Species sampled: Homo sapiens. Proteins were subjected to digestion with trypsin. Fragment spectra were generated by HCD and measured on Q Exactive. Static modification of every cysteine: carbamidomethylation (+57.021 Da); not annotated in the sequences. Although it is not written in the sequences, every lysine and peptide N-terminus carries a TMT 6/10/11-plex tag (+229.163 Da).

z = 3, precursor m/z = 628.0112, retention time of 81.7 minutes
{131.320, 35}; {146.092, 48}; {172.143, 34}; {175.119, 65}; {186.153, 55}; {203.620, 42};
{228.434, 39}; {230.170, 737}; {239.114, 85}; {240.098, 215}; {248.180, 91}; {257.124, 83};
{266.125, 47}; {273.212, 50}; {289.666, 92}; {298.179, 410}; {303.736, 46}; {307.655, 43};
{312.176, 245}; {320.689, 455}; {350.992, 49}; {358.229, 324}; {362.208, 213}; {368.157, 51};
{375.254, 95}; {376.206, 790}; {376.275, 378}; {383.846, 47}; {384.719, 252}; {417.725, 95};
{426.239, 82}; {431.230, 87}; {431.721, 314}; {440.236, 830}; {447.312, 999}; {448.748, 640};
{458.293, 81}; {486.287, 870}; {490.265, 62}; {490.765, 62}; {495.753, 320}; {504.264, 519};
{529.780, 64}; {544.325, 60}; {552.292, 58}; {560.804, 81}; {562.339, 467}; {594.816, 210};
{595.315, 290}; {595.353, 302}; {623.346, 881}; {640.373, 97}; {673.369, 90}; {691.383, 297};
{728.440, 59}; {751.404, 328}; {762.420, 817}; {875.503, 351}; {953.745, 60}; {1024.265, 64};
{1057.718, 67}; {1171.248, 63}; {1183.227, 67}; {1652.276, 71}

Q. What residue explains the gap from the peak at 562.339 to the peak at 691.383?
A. The gap amounts to 129.044; the matching residue is glutamate (E) at residue mass 129.043.

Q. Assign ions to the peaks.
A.
y1 +K: 376.275
y2 +A: 447.312
y3 +D: 562.339
y4 +E: 691.383
y5 +A: 762.420
y6 +L: 875.503
b1 +Q: 358.229
b2 +Q: 486.287
b3 +H: 623.346
b3++: 312.176
b4 +Q: 751.404
b4++: 376.206
b5++ +Q: 440.236
b6++ +Q: 504.264
b7++ +L: 560.804
y3-H2O: 544.325
y4-H2O: 673.369
b5-H2O++: 431.230
b5-NH3++: 431.721
b6-NH3++: 495.753
b7-NH3++: 552.292
a2: 458.293
a3: 595.353
QQ internal: 257.124
QH internal: 266.125
cleaved tag: 230.170

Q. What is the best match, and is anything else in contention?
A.
- QQHQQQLAEDAK | high

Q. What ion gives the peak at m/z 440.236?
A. It is b5++ at m/z 440.236: the first 5 residues (QQHQQ), charge 2+.

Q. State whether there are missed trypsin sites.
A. There are none.

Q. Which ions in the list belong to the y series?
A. y1, y2, y3, y4, y5 and y6.